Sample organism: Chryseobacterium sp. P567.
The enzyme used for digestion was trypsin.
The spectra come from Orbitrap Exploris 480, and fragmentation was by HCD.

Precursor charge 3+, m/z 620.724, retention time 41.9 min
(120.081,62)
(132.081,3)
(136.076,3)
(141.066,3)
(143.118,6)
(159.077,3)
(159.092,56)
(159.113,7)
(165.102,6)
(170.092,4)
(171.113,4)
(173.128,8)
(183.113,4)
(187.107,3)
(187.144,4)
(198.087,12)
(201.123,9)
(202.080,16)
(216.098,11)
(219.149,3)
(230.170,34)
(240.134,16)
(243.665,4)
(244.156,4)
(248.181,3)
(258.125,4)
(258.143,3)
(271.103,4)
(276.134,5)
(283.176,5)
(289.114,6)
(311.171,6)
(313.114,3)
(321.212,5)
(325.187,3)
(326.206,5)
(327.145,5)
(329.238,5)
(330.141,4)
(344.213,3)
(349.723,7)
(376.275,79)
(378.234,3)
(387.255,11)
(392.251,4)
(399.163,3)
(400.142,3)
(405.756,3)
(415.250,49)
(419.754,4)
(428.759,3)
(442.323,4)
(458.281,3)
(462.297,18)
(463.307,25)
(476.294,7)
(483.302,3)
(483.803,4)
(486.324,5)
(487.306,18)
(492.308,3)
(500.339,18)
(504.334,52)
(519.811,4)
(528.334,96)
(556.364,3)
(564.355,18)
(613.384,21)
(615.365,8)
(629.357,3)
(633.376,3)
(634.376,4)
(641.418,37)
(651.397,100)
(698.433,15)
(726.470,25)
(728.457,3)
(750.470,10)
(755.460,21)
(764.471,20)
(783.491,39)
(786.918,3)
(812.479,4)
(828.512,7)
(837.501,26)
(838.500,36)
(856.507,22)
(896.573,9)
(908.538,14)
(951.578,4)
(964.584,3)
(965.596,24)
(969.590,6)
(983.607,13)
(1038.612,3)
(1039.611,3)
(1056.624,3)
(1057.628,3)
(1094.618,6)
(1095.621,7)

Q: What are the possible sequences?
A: [+229.1629]-VLNGLGISIISTSK[+229.1629] (99%)

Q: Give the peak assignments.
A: y1 (376.275) | y2 (463.307) | y3 (564.355) | y5 (764.471) | y7 (964.584) | b1 (329.238) | b2 (442.323) | b3 (556.364) | b4 (613.384) | b5 (726.470) | b6 (783.491) | b7 (896.573) | b8 (983.607) | y4-H2O (633.376) | b8-H2O (965.596) | int(GIS-H2O) (240.134) | int(GIS) (258.143) | cleaved tag (230.170)

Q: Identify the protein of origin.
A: Small ribosomal subunit protein uS8 (rpsH, A0A1Z3W7J0, Chryseobacterium indologenes), residues 97 to 110; number of other genes with the same peptide: 1.

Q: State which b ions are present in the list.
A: b1, b2, b3, b4, b5, b6, b7 and b8.

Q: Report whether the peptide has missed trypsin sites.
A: Missed sites: 0.